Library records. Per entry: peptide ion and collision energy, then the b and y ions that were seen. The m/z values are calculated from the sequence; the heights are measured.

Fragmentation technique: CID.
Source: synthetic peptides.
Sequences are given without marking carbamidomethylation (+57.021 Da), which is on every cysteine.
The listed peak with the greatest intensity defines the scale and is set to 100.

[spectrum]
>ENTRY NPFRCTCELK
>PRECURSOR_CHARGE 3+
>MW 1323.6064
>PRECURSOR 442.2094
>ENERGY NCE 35
peak_mz	RelativeIntensity	Ion
147.113	7	y1
195.123	6	y3(2+)
212.103	6	b2
258.140	3	b4(2+)
260.197	40	y2
275.139	3	y4(2+)
325.663	3	y5(2+)
338.155	2	b5(2+)
359.171	6	b3
388.679	2	b6(2+)
389.239	10	y3
468.694	2	b7(2+)
483.728	38	y7(2+)
515.273	4	b4
533.216	51	b8(2+)
549.270	24	y4
557.263	100	y8(2+)
589.758	6	b9(2+)
605.789	81	y9(2+)
650.318	4	y5
675.303	1	b5
776.351	1	b6
810.348	2	y6
936.381	1	b7
1065.424	1	b8

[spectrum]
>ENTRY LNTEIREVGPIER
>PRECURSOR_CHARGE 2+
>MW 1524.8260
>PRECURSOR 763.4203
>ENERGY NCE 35
peak_mz	RelativeIntensity	Ion
228.134	2	b2
304.162	3	y2
329.182	3	b3
364.208	1	b6(2+)
400.219	1	y7(2+)
417.246	2	y3
458.225	3	b4
478.264	3	b8(2+)
478.270	3	y8(2+)
514.298	13	y4
534.812	100	y9(2+)
555.301	4	b10(2+)
571.309	37	b5
571.320	37	y5
599.333	4	y10(2+)
649.857	11	y11(2+)
670.388	41	y6
676.364	2	b12(2+)
706.878	5	y12(2+)
727.410	17	b6
799.431	32	y7
856.452	28	b7
955.521	20	b8
955.532	20	y8
1012.542	17	b9
1068.616	1	y9
1109.595	1	b10
1222.679	15	b11
1298.706	1	y11
1351.722	47	b12

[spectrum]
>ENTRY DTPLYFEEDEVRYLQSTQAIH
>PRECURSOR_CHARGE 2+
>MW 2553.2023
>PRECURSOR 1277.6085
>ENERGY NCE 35
peak_mz	RelativeIntensity	Ion
427.219	3	b4
468.257	2	y4
569.304	4	y5
590.282	5	b5
656.336	12	y6
658.359	1	y11(2+)
737.350	4	b6
780.394	1	y13(2+)
784.395	7	y7
829.373	3	b13(2+)
844.916	2	y14(2+)
866.393	3	b7
885.915	5	b14(2+)
897.479	8	y8
909.437	3	y15(2+)
949.944	3	b15(2+)
982.971	9	y16(2+)
993.460	4	b16(2+)
995.436	7	b8
1043.984	2	b17(2+)
1060.542	12	y9
1064.503	13	y17(2+)
1108.013	3	b18(2+)
1110.463	5	b9
1121.045	4	y18(2+)
1143.532	36	b19(2+)
1169.571	28	y19(2+)
1200.074	11	b20(2+)
1216.643	23	y10
1220.095	100	y20(2+)
1239.505	8	b10
1315.712	15	y11
1338.574	5	b11
1444.754	30	y12
1494.675	18	b12
1559.781	12	y13
1657.738	9	b13
1688.824	10	y14
1770.822	36	b14
1817.866	6	y15
1898.881	31	b15
1964.935	7	y16
1985.913	6	b16

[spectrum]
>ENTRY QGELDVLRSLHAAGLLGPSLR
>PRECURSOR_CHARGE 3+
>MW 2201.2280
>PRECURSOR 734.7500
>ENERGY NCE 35
peak_mz	RelativeIntensity	Ion
288.203	1	y2
315.130	2	b3
321.700	1	y6(2+)
375.235	1	y3
378.242	1	y7(2+)
406.753	1	y8(2+)
428.214	2	b4
442.272	1	y9(2+)
456.251	3	b8(2+)
472.288	36	y4
499.767	2	b9(2+)
529.309	100	y5
543.241	3	b5
546.320	28	y11(2+)
556.309	3	b10(2+)
624.838	15	b11(2+)
642.309	54	b6
642.393	54	y6
646.378	5	y13(2+)
660.357	15	b12(2+)
695.875	18	b13(2+)
724.386	23	b14(2+)
724.428	23	y14(2+)
755.393	14	b7
755.477	14	y7
780.928	49	b15(2+)
780.970	49	y15(2+)
812.499	54	y8
830.504	44	y16(2+)
837.470	45	b16(2+)
883.536	47	y9
888.018	23	y17(2+)
911.495	1	b8
914.507	2	b18(2+)
944.560	26	y18(2+)
954.573	39	y10
958.023	2	b19(2+)
998.527	2	b9
1014.565	11	b20(2+)
1037.592	8	y20(2+)
1091.632	8	y11
1111.611	9	b10
1204.716	1	y12
1248.670	1	b11
1291.748	1	y13
1319.707	1	b12
1390.744	1	b13
1447.849	1	y14
1560.849	1	b15
1560.933	1	y15

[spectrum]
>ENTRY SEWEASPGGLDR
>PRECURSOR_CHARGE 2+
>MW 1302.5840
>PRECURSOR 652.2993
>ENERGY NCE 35
peak_mz	RelativeIntensity	Ion
217.082	3	b2
290.146	4	y2
307.666	1	y6(2+)
351.182	1	y7(2+)
403.161	11	b3
403.230	11	y3
451.222	1	y9(2+)
460.251	3	y4
517.273	4	y5
532.204	20	b4
544.262	80	y10(2+)
603.241	31	b5
614.326	100	y6
690.273	42	b6
701.358	65	y7
772.395	41	y8
787.326	2	b7
844.347	2	b8
901.369	23	b9
901.437	23	y9
1014.453	4	b10
1087.517	9	y10
1129.480	2	b11

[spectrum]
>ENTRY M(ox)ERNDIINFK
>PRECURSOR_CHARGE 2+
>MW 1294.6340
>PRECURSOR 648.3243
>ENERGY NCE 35
peak_mz	RelativeIntensity	Ion
277.085	2	b2
294.181	40	y2
331.632	1	b5(2+)
375.213	4	y6(2+)
388.174	5	b6(2+)
408.224	54	y3
433.186	3	b3
444.716	8	b7(2+)
501.737	18	b8(2+)
510.285	24	y8(2+)
521.308	29	y4
547.229	5	b4
574.807	2	y9(2+)
575.271	24	b9(2+)
634.392	87	y5
662.256	80	b5
749.419	2	y6
775.340	72	b6
863.462	6	y7
888.424	100	b7
1002.467	78	b8
1019.563	2	y8
1148.606	1	y9
1149.536	37	b9

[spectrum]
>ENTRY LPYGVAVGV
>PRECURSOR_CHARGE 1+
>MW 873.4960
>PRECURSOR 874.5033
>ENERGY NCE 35
peak_mz	RelativeIntensity	Ion
274.176	1	y3
345.213	1	y4
374.207	2	b3
431.229	3	b4
444.282	1	y5
501.303	2	y6
530.297	21	b5
601.334	45	b6
664.366	4	y7
700.403	100	b7
757.424	22	b8
761.419	6	y8

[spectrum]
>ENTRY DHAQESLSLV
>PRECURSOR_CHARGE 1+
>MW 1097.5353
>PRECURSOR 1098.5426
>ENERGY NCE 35
peak_mz	RelativeIntensity	Ion
318.202	1	y3
324.130	2	b3
431.286	1	y4
452.189	7	b4
518.318	1	y5
581.231	22	b5
647.361	1	y6
668.263	15	b6
775.420	3	y7
781.348	54	b7
846.457	3	y8
868.380	59	b8
981.464	100	b9
983.516	11	y9

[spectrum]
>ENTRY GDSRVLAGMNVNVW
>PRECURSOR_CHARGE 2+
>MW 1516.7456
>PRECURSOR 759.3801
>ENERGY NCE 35
peak_mz	RelativeIntensity	Ion
260.088	1	b3
304.166	3	y2
416.189	1	b4
418.208	3	y3
444.224	1	b9(2+)
501.245	1	b10(2+)
515.257	3	b5
517.277	1	y4
550.779	2	b11(2+)
607.801	13	b12(2+)
628.341	12	b6
631.320	7	y5
657.335	100	b13(2+)
673.356	2	y12(2+)
699.378	14	b7
730.869	1	y13(2+)
819.382	6	y7
887.440	20	b9
890.419	9	y8
1001.483	5	b10
1003.503	3	y9
1100.552	15	b11
1102.571	1	y10
1214.595	7	b12
1258.672	1	y11
1313.663	6	b13

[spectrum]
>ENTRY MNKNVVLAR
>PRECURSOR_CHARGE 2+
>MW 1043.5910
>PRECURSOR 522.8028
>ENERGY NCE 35
peak_mz	RelativeIntensity	Ion
175.119	14	y1
229.658	2	y4(2+)
246.091	21	b2
246.156	21	y2
279.192	1	y5(2+)
294.152	1	b5(2+)
336.214	2	y6(2+)
343.686	1	b6(2+)
359.240	20	y3
374.186	10	b3
400.228	46	b7(2+)
400.261	46	y7(2+)
457.283	36	y8(2+)
458.309	67	y4
488.229	19	b4
557.377	30	y5
587.297	15	b5
671.420	100	y6
686.365	10	b6
799.449	37	b7
799.515	37	y7
870.487	14	b8
913.558	7	y8

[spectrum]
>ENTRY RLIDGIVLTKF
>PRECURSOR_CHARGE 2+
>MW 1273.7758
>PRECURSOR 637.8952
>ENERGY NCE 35
peak_mz	RelativeIntensity	Ion
270.192	1	b2
278.166	1	b5(2+)
294.181	17	y2
304.194	1	y5(2+)
334.708	1	b6(2+)
383.277	3	b3
384.242	5	b7(2+)
389.247	1	y7(2+)
395.229	14	y3
440.784	4	b8(2+)
491.308	15	b9(2+)
498.303	68	b4
503.303	1	y9(2+)
508.313	11	y4
555.325	12	b5
555.356	12	b10(2+)
607.381	9	y5
668.409	29	b6
720.465	1	y6
767.477	72	b7
777.487	36	y7
880.561	100	b8
892.514	2	y8
981.609	92	b9
1005.598	1	y9
1109.704	5	b10
1118.682	1	y10

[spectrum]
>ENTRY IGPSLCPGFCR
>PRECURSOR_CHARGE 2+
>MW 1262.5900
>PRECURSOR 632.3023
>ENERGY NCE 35
peak_mz	RelativeIntensity	Ion
268.166	3	b3
335.150	23	y2
355.198	15	b4
468.282	44	b5
482.218	9	y3
498.723	9	y8(2+)
539.240	25	y4
628.312	5	b6
636.292	23	y5
725.365	2	b7
782.387	4	b8
796.323	100	y6
909.407	15	y7
929.455	5	b9
996.439	7	y8
1089.486	1	b10
1093.492	1	y9
1150.513	1	y10